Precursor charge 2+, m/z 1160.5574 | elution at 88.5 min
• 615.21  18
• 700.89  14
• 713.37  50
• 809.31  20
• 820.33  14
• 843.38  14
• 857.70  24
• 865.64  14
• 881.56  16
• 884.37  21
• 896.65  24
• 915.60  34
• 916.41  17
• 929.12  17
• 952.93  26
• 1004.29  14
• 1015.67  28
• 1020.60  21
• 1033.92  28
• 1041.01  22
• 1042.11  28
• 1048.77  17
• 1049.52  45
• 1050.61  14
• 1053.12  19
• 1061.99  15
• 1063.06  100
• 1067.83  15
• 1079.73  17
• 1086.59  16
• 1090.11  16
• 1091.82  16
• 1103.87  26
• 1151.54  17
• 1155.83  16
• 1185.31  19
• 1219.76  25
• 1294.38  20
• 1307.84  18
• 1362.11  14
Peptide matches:
* SDGEGALQVDLGEPAPAPPAADSR (toss-up, 60%)
Observed mass: 2319.100 Da
Identified fragments: 713.37 y7; 857.70 b9; 881.56 y9; 1049.52 y11; 1050.61 y11 M+1; 1151.54 parent-H2O^2

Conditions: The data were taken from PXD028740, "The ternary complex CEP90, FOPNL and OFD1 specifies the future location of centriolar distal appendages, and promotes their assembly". Material from Homo sapiens was analysed. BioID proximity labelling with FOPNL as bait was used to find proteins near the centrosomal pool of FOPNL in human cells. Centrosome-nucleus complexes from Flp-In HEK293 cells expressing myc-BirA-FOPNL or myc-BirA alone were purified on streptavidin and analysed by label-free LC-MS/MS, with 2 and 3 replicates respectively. Sample conditions: strain: HEK293 Flp-In T-REx; material: centrosome-nucleus complexes; extract: streptavidin pull-down (BioID). Enzymatic digestion was performed using trypsin. Spectra from Orbitrap Fusion, fragmentation method CID. Low-resolution MS/MS; allow 0.5 m/z on fragment masses.